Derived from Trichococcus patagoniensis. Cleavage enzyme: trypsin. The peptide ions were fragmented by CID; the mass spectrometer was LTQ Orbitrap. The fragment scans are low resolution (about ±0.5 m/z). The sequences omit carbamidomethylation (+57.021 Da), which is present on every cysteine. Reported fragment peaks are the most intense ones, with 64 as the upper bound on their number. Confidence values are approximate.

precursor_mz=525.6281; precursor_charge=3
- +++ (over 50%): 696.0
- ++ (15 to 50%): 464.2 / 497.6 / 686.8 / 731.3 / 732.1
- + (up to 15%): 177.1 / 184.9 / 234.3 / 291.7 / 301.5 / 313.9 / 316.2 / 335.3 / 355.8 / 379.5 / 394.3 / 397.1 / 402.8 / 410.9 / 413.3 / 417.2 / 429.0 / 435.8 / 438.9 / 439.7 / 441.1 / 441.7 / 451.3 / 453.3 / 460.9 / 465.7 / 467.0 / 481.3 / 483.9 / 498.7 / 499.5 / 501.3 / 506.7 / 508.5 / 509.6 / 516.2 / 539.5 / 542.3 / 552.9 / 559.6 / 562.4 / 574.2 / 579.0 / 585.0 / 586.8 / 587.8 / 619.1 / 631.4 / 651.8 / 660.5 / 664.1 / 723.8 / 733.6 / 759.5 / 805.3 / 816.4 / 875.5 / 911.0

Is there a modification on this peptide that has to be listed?
No modifications to list.

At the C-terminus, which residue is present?
K, lysine.

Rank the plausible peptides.
LAAFRQEQDVAKAK, 0.99

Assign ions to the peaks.
417.2 y4 | 435.8 y8-H2O++ | 542.3 b5-NH3 | 586.8 y10++ | 631.4 y6 | 660.5 y11++ | 696.0 y12++ | 731.3 y13++ | 759.5 y7 | 816.4 b7

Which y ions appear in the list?
y4, y6, y7, y10, y11, y12 and y13.